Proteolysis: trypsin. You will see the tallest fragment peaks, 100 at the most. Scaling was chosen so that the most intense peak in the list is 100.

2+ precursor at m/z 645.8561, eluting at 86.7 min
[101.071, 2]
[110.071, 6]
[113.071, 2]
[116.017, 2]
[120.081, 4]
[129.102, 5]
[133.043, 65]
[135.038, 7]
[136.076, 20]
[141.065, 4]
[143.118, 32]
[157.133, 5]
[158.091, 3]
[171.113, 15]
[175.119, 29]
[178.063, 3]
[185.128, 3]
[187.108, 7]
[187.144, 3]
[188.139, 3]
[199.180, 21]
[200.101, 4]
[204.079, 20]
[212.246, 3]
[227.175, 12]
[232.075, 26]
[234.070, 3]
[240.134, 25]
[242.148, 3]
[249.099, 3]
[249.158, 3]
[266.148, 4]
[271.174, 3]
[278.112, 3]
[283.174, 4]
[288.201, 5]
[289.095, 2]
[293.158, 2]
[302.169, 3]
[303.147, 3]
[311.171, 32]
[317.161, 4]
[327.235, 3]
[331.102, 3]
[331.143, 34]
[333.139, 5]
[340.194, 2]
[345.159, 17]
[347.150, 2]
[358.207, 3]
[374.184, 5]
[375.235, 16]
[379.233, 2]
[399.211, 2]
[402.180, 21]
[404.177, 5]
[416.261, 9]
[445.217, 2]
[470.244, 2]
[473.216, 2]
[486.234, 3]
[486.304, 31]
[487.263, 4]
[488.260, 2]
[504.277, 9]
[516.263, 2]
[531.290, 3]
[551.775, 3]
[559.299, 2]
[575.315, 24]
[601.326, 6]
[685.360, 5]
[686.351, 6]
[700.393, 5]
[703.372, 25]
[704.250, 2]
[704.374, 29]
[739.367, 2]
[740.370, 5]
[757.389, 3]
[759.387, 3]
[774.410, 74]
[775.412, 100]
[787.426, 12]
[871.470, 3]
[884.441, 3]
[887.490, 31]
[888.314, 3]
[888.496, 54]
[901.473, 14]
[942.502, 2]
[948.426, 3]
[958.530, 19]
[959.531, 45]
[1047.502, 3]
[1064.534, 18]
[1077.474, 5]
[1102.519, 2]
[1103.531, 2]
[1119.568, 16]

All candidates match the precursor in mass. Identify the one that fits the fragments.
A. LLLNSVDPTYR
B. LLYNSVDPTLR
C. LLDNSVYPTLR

Answer B: LLYNSVDPTLR. The matched b and y ions number 3 for A, 10 for B and 5 for C.

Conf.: 99%
Interpreted peaks:
m/z 136.076: Imm-Y
m/z 158.091: y1-NH3
m/z 175.119: y1
m/z 199.180: a2
m/z 227.175: b2
m/z 271.174: y2-NH3
m/z 288.201: y2
m/z 486.304: y4
m/z 487.263: b4-NH3
m/z 504.277: b4
m/z 601.326: y5
m/z 700.393: y6
m/z 787.426: y7
m/z 884.441: b8-H2O
m/z 901.473: y8
m/z 1047.502: y9-NH3
m/z 1064.534: y9
Another precursor seems to contribute: GLC[Carbamidomethyl]AIAQAESLR (2+, m/z 644.84): b2 171.113, b3 331.143, y3 375.235, b4 402.180, y5 575.315, y6 703.372, y7 774.410, y8 887.490, y9 958.530